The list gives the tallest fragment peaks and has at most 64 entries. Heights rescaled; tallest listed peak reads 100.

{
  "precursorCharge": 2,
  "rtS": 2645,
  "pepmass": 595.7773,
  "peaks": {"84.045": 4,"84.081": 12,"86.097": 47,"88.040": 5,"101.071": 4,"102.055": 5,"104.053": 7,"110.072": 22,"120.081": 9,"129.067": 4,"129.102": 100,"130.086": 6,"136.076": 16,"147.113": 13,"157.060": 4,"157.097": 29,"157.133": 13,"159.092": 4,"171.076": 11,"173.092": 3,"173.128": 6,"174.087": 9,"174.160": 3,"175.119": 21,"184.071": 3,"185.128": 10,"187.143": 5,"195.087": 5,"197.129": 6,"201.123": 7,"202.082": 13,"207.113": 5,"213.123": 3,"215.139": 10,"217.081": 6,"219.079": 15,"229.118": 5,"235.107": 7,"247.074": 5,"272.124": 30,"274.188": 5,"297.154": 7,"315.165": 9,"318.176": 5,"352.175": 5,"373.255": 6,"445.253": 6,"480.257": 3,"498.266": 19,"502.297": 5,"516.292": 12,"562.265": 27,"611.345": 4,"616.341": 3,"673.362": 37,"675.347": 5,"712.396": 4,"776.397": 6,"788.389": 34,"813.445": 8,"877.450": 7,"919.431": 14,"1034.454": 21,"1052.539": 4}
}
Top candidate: GVDMDGNEVVR [99%]
Modifications: none | Formula: C47H79N15O19S | Monoisotopic mass: 1189.5397 Da | Mass error: +0.3 ppm | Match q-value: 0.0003 | Measured neutral mass: 1189.540 Da | Order not shown by the fragments: G1-V2
Ions assigned: 84.045: E-H2O immonium; 88.040: D immonium; 102.055: E immonium; 104.053: M immonium; 129.102: a2; 157.097: b2; 175.119: y1; 201.123: int. EV-CO; 219.079: int. DM-CO; 229.118: int. EV; 247.074: int. DM; 272.124: b3; 274.188: y2; 373.255: y3; 502.297: y4; 616.341: y5; 673.362: y6; 788.389: y7; 919.431: y8; 1034.454: y9

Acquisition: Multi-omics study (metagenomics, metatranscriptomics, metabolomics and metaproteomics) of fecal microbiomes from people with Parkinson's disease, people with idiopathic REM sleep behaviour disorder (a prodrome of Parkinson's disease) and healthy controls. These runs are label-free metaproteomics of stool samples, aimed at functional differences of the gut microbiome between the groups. Protein cleavage by trypsin. Note that the instrument was Q Exactive HF.